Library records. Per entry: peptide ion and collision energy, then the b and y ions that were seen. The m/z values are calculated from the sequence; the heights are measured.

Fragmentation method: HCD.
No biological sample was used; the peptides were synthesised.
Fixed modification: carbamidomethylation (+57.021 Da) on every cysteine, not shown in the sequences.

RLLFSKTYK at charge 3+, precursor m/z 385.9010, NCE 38
[147.113, 42] <y1>
[270.192, 81] <b2>
[310.176, 36] <y2>
[383.277, 100] <b3>
[411.224, 29] <y3>
[423.763, 4] <b7++>
[530.345, 20] <b4>
[539.319, 6] <y4>
[617.377, 13] <b5>
[626.351, 10] <y5>
[745.472, 7] <b6>
[773.419, 2] <y6>

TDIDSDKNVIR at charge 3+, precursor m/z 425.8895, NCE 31
[175.119, 26] <y1>
[217.082, 32] <b2>
[288.203, 16] <y2>
[315.208, 12] <y5++>
[330.166, 2] <b3>
[372.722, 7] <y6++>
[387.271, 17] <y3>
[416.238, 53] <y7++>
[445.199, 3] <b8++>
[473.751, 100] <y8++>
[501.314, 39] <y4>
[530.293, 75] <y9++>
[587.807, 69] <y10++>
[629.409, 18] <y5>
[744.436, 12] <y6>
[831.468, 21] <y7>
[946.495, 27] <y8>

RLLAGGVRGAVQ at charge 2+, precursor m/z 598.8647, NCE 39
[147.076, 100] <y1>
[246.145, 28] <y2>
[270.192, 8] <b2>
[284.682, 1] <b6++>
[334.216, 2] <b7++>
[374.203, 2] <y4>
[383.277, 8] <b3>
[412.267, 35] <b8++>
[440.777, 9] <b9++>
[454.314, 9] <b4>
[476.296, 31] <b10++>
[511.335, 8] <b5>
[525.830, 32] <b11++>
[530.305, 5] <y5>
[568.357, 36] <b6>
[629.373, 4] <y6>
[667.425, 30] <b7>
[686.394, 10] <y7>
[743.416, 27] <y8>
[814.453, 43] <y9>
[927.537, 53] <y10>
[951.585, 1] <b10>
[1040.621, 37] <y11>

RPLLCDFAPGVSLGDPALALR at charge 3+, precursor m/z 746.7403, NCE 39
[175.119, 10] <y1>
[240.668, 1] <b4++>
[288.203, 2] <y2>
[320.711, 2] <y6++>
[359.240, 3] <y3>
[367.245, 2] <b3>
[378.197, 1] <b6++>
[451.731, 1] <b7++>
[472.324, 3] <y4>
[480.329, 3] <b4>
[487.250, 2] <b8++>
[535.776, 1] <b9++>
[543.361, 3] <y5>
[564.287, 1] <b10++>
[633.364, 1] <y13++>
[640.414, 100] <y6>
[755.387, 33] <b6>
[812.462, 19] <y8>
[902.455, 13] <b7>
[925.547, 6] <y9>
[973.492, 26] <b8>
[1012.579, 12] <y10>
[1111.647, 1] <y11>
[1127.567, 8] <b10>
[1168.668, 3] <y12>
[1226.635, 1] <b11>
[1265.721, 3] <y13>
[1313.667, 1] <b12>
[1598.800, 1] <b15>

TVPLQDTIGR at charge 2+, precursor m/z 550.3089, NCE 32
[175.119, 7] <y1>
[201.123, 15] <b2>
[232.140, 4] <y2>
[345.182, 2] <y6++>
[345.224, 1] <y3>
[401.725, 3] <y7++>
[446.272, 9] <y4>
[450.251, 100] <y8++>
[499.785, 1] <y9++>
[561.299, 15] <y5>
[689.358, 47] <y6>
[802.442, 19] <y7>
[899.495, 60] <y8>

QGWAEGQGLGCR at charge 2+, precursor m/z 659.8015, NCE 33
[175.119, 12] <y1>
[186.087, 20] <b2>
[335.150, 6] <y2>
[372.167, 26] <b3>
[392.171, 31] <y3>
[443.204, 6] <b4>
[474.222, 1] <y9++>
[505.255, 9] <y4>
[562.277, 43] <y5>
[567.261, 2] <y10++>
[572.246, 3] <b5>
[629.268, 2] <b6>
[690.335, 13] <y6>
[747.357, 100] <y7>
[876.399, 64] <y8>
[947.436, 69] <y9>
[1133.516, 25] <y10>
[1190.537, 10] <y11>

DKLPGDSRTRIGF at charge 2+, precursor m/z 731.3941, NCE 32
[244.129, 15] <b2>
[357.213, 18] <b3>
[418.741, 27] <y7++>
[476.254, 1] <y8++>
[492.293, 1] <y4>
[511.287, 2] <b5>
[553.291, 34] <y10++>
[563.802, 4] <b10++>
[593.341, 3] <y5>
[609.833, 11] <y11++>
[620.344, 2] <b11++>
[626.314, 8] <b6>
[648.855, 3] <b12++>
[673.881, 100] <y12++>
[836.474, 15] <y7>
[869.448, 1] <b8>
[1008.522, 1] <y9>
[1105.575, 8] <y10>

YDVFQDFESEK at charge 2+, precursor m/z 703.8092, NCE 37
[147.113, 12] <y1>
[276.155, 3] <y2>
[279.098, 100] <b2>
[320.153, 1] <y5++>
[363.187, 37] <y3>
[378.166, 13] <b3>
[492.230, 15] <y4>
[515.230, 1] <y8++>
[525.234, 1] <b4>
[639.298, 21] <y5>
[754.325, 20] <y6>
[882.384, 10] <y7>
[1029.452, 17] <y8>
[1128.521, 4] <y9>
[1243.548, 3] <y10>

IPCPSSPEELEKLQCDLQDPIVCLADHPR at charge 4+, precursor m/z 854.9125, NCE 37
[175.119, 15] <y1>
[205.119, 4] <y3++>
[211.144, 33] <b2>
[262.632, 1] <y4++>
[272.172, 40] <y2>
[323.164, 1] <y8+++>
[354.693, 2] <y6++>
[371.175, 28] <b3>
[409.231, 100] <y3>
[434.708, 10] <y7++>
[468.228, 2] <b4>
[484.243, 7] <y8++>
[524.258, 16] <y4>
[540.785, 1] <y9++>
[555.260, 3] <b5>
[589.311, 14] <y10++>
[595.295, 43] <y5>
[642.292, 13] <b6>
[646.305, 3] <y16+++>
[646.824, 2] <y11++>
[684.329, 1] <b12++>
[708.379, 34] <y6>
[739.344, 1] <b7>
[740.871, 4] <b13++>
[804.901, 4] <b14++>
[868.409, 84] <y7>
[904.925, 1] <y15++>
[942.429, 17] <b16++>
[967.478, 71] <y8>
[997.430, 14] <b9>
[998.971, 2] <b17++>
[1080.562, 10] <y9>
[1110.514, 8] <b10>
[1120.514, 11] <b19++>
[1177.615, 40] <y10>
[1225.583, 2] <b21++>
[1239.556, 9] <b11>
[1292.642, 10] <y11>
[1367.651, 3] <b12>
[1420.700, 2] <y12>
[1480.735, 1] <b13>
[1533.784, 1] <y13>
[1608.794, 1] <b14>

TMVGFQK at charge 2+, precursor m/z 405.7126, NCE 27
[147.113, 5] <y1>
[233.095, 33] <b2>
[240.134, 3] <y4++>
[275.171, 8] <y2>
[289.668, 1] <y5++>
[332.164, 2] <b3>
[355.189, 1] <y6++>
[422.240, 7] <y3>
[479.261, 39] <y4>
[578.330, 100] <y5>
[664.312, 2] <b6>
[709.370, 13] <y6>

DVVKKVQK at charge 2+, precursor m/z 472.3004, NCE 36
[147.113, 87] <y1>
[215.103, 89] <b2>
[374.240, 58] <y3>
[502.335, 89] <y4>
[630.430, 100] <y5>

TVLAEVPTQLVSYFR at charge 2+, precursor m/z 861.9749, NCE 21
[175.119, 13] <y1>
[201.123, 12] <b2>
[314.207, 9] <b3>
[385.245, 10] <b4>
[514.287, 25] <b5>
[572.283, 6] <y4>
[605.335, 8] <y10++>
[613.356, 28] <b6>
[761.917, 14] <y13++>
[1110.594, 100] <y9>
[1209.663, 15] <y10>
[1338.705, 13] <y11>

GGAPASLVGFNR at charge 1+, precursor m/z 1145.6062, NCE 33
[175.119, 100] <y1>
[283.140, 14] <b4>
[289.162, 25] <y2>
[354.177, 27] <b5>
[436.230, 9] <y3>
[441.209, 44] <b6>
[493.252, 44] <y4>
[554.293, 66] <b7>
[592.320, 32] <y5>
[653.362, 38] <b8>
[705.404, 23] <y6>
[710.383, 15] <b9>
[792.436, 17] <y7>
[857.452, 14] <b10>
[960.526, 39] <y9>
[971.495, 9] <b11>
[1031.563, 15] <y10>